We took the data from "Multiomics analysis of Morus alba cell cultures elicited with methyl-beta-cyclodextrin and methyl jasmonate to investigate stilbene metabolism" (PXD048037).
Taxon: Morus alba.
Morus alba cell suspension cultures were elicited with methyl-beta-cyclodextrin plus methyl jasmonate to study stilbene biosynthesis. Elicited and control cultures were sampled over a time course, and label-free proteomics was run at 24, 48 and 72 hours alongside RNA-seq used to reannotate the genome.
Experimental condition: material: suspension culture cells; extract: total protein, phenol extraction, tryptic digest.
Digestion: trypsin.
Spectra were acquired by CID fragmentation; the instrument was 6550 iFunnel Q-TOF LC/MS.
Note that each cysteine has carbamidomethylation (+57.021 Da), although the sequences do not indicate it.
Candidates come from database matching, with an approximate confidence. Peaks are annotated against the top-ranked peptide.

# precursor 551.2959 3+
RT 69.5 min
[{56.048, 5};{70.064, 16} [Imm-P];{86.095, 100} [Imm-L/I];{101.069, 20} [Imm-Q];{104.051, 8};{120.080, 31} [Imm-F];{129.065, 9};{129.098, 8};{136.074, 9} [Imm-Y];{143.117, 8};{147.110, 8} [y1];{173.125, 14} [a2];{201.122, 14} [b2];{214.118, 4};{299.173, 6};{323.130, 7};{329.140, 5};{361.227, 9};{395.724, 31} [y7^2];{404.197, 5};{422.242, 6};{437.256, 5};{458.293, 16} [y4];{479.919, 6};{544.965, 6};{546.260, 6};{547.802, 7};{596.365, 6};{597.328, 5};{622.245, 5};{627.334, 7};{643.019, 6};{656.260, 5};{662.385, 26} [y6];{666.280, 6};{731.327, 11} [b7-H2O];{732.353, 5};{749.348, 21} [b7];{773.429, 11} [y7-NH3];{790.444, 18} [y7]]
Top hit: SLAQEYGIQGFPTIK
ID confidence: 90%
Theoretical neutral mass: 1650.8617 Da
Precursor error: +2.5 ppm
Intensity explained: 69%
Backbone bonds with an ion: 6 of 14
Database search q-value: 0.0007
Protein: protein disulfide-isomerase (L484_009835, W9SCL0)
Protein positions: 95-109
Precursor neutral mass: 1650.866 Da